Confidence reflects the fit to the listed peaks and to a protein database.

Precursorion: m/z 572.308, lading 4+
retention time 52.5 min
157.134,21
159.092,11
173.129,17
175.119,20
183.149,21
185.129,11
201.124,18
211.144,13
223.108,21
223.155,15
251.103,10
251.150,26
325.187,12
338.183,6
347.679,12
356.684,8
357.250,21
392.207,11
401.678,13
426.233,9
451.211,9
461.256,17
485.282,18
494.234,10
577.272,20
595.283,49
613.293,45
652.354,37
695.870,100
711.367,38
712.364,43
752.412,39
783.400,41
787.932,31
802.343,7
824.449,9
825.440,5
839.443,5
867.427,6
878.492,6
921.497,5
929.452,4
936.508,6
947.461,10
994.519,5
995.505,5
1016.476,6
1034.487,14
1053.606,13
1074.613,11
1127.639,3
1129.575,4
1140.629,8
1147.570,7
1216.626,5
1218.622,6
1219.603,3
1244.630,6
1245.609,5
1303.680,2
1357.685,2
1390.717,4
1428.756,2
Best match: HLSSSTVAISYSPDRALGSPLK (confidence 90%)
Elemental formula: C100H164N28O33
Theoretical neutral mass: 2285.2016 Da
Explained intensity: 67%
Bond coverage: 10 of 21
Species: Mus musculus
Residues whose order the peaks leave open: H1-L2, S4-T6, P13-S19, P20-K22
Ion assignments:
357.250: y3
1053.606: y10
1140.629: y11
652.354: y12²⁺
695.870: y13²⁺
752.412: y14²⁺
787.932: y15²⁺
251.150: b2
338.183: b3
613.293: b6
712.364: b7
356.684: b7²⁺
783.400: b8
392.207: b8²⁺
494.234: b5-H2O
595.283: b6-H2O
347.679: b7-H2O²⁺
223.155: a2
157.134: internal AI-CO
173.129: internal LS-CO
183.149: internal PL-CO
185.129: internal AI
201.124: internal LS
211.144: internal PL
223.108: internal SY-CO
251.103: internal SY

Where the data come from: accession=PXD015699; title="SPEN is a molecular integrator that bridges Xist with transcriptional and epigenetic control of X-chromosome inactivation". The analysed material came from Mus musculus. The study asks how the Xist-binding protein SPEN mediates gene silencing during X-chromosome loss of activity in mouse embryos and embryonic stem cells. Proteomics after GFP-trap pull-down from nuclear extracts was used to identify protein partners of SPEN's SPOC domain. Recorded for this sample: material: nuclear extract; extract: GFP-trap immunoprecipitate. Digest: trypsin. Peptides were fragmented with HCD and the spectra were recorded on Q Exactive HF-X.